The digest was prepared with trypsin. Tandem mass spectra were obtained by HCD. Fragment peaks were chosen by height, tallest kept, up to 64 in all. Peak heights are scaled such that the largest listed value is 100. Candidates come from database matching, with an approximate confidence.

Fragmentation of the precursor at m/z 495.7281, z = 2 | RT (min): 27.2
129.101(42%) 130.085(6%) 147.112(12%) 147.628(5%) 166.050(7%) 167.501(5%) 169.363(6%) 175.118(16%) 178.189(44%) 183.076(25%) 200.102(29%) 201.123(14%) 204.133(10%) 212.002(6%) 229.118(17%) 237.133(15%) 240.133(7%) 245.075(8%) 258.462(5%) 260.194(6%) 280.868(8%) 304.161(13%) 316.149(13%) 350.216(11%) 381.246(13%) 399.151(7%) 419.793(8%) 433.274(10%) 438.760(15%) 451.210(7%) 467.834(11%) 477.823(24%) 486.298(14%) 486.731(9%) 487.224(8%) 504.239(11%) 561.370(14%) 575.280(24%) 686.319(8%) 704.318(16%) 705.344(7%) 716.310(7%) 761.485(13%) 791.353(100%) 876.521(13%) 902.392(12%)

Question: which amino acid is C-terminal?
R = arginine.

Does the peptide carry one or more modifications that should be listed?
No modification to report.

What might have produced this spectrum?
#1 AQSEAAEER (0.99)

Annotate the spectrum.
y1: 175.12
b2-17: 183.08
b2: 200.10
y2: 304.16
b4-17: 399.15
y4: 504.24
y5: 575.28
y6: 704.32
y7: 791.35
y8-17: 902.39

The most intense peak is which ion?
The annotation at m/z 791.353 is y7, which stands for the last 7 residues (SEAAEER), charge 1+.

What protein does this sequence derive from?
Coiled-coil domain-containing protein 88B (CCDC88B, A6NC98), residues 837 to 845.

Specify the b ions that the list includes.
b2.